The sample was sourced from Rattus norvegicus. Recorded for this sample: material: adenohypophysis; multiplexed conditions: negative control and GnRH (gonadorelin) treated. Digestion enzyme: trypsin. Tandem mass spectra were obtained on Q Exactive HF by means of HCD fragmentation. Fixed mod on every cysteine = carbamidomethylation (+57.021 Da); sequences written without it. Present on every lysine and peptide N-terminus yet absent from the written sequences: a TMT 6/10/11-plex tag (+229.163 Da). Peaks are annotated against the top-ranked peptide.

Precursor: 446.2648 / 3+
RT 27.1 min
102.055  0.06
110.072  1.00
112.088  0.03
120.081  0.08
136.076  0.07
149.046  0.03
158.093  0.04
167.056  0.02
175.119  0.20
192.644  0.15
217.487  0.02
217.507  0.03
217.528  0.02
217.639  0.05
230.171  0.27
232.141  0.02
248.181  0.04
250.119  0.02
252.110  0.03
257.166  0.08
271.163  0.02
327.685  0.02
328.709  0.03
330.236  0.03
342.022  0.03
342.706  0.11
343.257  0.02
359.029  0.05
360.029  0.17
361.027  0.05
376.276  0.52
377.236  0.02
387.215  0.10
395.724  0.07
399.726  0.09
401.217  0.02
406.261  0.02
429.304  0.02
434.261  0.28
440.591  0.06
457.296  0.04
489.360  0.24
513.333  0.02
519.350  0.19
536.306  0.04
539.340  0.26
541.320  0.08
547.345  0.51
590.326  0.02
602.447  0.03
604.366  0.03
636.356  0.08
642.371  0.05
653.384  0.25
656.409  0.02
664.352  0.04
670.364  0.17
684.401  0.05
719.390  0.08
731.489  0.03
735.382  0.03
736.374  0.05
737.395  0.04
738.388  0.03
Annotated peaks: 376.28 is y1 +K; 539.34 is y2 +Y; 653.38 is y3 +N; 395.72 is y4++ +H; 377.24 is b1 +F; 434.26 is b2 +G; 547.35 is b3 +I; 684.40 is b4 +H; 342.71 is b4++; 399.73 is b5++ +N; 636.36 is y3-NH3; 387.22 is y4-NH3++; 406.26 is a2; 519.35 is a3; 656.41 is a4; 440.59 is p-NH3+++; 252.11 is int(HN); 110.07 is imm H; 120.08 is imm F; 136.08 is imm Y; 230.17 is tag ion
Peptide candidates: {"FGIHNYK": "99%"}
PTMs: only the fixed ones
Molecular formula: C58[13C]8H99N13[15N]2O14
Calculated monoisotopic mass: 1335.7705 Da
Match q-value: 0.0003
Source protein: Protein kinase C epsilon type (Prkce, P09216)